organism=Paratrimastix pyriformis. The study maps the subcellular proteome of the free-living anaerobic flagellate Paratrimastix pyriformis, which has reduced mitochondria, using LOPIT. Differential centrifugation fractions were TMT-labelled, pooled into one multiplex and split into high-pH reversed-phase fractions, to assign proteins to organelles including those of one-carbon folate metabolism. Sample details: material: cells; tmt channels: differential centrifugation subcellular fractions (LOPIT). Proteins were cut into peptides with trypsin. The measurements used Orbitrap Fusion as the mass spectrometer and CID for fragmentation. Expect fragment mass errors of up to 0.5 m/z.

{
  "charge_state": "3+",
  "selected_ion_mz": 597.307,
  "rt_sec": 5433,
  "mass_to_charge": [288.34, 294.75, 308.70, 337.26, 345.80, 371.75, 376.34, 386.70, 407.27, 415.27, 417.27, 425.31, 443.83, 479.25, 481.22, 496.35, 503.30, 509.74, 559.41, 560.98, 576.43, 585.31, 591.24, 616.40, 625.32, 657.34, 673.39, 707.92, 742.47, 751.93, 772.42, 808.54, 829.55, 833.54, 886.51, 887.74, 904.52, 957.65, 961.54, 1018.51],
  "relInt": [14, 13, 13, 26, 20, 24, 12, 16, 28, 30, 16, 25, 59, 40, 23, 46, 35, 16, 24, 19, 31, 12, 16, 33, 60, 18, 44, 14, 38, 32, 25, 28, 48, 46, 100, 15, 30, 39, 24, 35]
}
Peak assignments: {"y2": 288.34, "b3²⁺": 308.70, "b4²⁺": 337.26, "y3-H2O": 407.27, "y7²⁺": 415.27, "b5²⁺": 417.27, "y3": 425.31, "y8²⁺": 443.83, "y9²⁺": 479.25, "b7²⁺": 481.22, "y4": 496.35, "b2": 503.30, "b8²⁺": 509.74, "y10²⁺": 559.41, "b3": 616.40, "y5": 625.32, "b4": 673.39, "b12²⁺": 751.93, "y6": 772.42, "b13²⁺": 808.54, "y7": 829.55, "b5": 833.54, "y8": 886.51, "b6": 904.52, "y9": 957.65, "b7": 961.54, "b8": 1018.51}
Call: [TMT6plex]-IC[Carbamidomethyl]IGC[Carbamidomethyl]AGGFEAHIR (prob. 99%)
Intensity explained: 79%
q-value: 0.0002
From protein: Aminoacyl-histidine dipeptidase (PAPYR_4967, A0ABQ8UIW2)
Organism: Paratrimastix pyriformis